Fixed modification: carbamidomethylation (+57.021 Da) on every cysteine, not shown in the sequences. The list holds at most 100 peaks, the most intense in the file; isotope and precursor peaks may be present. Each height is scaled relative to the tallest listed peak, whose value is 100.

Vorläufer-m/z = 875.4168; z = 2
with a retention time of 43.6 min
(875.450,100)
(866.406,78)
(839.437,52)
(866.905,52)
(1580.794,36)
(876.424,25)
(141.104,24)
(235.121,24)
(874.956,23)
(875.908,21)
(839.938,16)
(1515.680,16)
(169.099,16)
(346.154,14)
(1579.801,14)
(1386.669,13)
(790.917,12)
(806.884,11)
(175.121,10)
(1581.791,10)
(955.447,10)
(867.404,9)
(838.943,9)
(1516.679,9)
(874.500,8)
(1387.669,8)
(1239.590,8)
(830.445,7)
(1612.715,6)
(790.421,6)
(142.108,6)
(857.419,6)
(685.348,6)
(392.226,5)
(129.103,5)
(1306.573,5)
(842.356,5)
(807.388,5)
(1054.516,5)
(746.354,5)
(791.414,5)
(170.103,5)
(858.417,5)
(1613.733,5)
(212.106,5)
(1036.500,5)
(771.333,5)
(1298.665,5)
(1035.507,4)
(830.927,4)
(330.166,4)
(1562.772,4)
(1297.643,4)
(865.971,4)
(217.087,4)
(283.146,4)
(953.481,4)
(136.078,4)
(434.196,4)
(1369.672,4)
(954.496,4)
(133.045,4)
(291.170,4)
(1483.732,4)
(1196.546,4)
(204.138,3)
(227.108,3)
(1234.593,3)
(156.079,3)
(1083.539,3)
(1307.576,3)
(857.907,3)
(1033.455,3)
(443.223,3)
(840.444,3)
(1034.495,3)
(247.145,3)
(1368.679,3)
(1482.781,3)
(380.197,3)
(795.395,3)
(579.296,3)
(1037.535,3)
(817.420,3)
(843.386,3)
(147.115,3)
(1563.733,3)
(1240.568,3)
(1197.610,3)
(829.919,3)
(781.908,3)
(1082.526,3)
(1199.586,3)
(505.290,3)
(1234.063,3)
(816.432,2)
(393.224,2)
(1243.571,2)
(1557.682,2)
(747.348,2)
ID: HPEFGQVLASCSFDR
Conf.: very high, 99%
Modified residues: only the fixed ones
Elemental formula: C76H112N22O24S
Precursor mass error: +14.3 ppm
Matched intensity: 33%
Backbone bonds with an ion: 9 of 14
From protein: Nucleoporin SEH1 (SEH1L, Q96EE3)
Location: 67-81
Taxon: Homo sapiens
Measured neutral mass: 1748.819 Da
Termini: one end was not made by the enzyme
Ion assignments: 175.121 (y1) | 771.333 (y6) | 842.356 (y7) | 955.447 (y8) | 1054.516 (y9) | 1239.590 (y11) | 1386.669 (y12) | 1515.680 (y13) | 1612.715 (y14) | 806.884 (y14(2+)) | 235.121 (b2) | 795.395 (b7) | 1036.500 (y9-H2O) | 346.154 (b3-H2O) | 1557.682 (b14-H2O) | 866.406 (parent-H2O(2+)) | 133.045 (imm. C(cam)) | 807.388 (y14(2+) 13C) | 866.905 (parent-H2O(2+) 13C) | 867.404 (parent-H2O(2+) 13C2) | 1387.669 (y12 13C) | 1516.679 (y13 13C)

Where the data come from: Source organism: Homo sapiens. The sample: strain: HK-2; material: cells. The peptides come from proteins digested with trypsin. MS instrument: Q Exactive | fragmentation: HCD.